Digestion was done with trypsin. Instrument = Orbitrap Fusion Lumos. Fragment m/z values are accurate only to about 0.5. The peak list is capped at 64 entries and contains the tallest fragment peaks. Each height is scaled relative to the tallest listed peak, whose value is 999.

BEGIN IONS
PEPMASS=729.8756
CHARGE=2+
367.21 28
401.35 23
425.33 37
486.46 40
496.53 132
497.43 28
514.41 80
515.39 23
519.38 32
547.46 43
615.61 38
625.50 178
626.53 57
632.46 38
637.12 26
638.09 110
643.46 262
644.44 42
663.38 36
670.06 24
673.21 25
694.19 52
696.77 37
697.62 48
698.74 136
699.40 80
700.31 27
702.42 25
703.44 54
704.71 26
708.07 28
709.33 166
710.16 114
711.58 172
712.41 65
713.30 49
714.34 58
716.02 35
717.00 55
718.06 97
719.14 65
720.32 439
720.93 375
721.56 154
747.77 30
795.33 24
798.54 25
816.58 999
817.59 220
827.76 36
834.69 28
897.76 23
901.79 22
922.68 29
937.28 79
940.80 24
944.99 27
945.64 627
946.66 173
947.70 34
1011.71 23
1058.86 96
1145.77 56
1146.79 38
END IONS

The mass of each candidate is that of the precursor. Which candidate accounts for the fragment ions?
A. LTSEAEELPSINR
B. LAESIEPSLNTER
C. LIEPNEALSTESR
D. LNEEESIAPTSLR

Choose B, LAESIEPSLNTER. Matched b and y ion counts: 3 for A, 14 for B, 2 for C and 5 for D.

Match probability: 99%
Peak labels: 401.35 (b4), 486.46 (a5), 496.53 (b5-H2O), 514.41 (b5), 515.39 (b5+i), 519.38 (y4), 625.50 (b6-H2O), 626.53 (b6-H2O+i), 632.46 (y5), 638.09 (y11²⁺), 643.46 (b6), 644.44 (b6+i), 720.93 (p-H2O²⁺), 798.54 (y7-H2O), 816.58 (y7), 817.59 (y7+i), 922.68 (b9-H2O), 945.64 (y8), 946.66 (y8+i), 1058.86 (y9), 1145.77 (y10), 1146.79 (y10+i)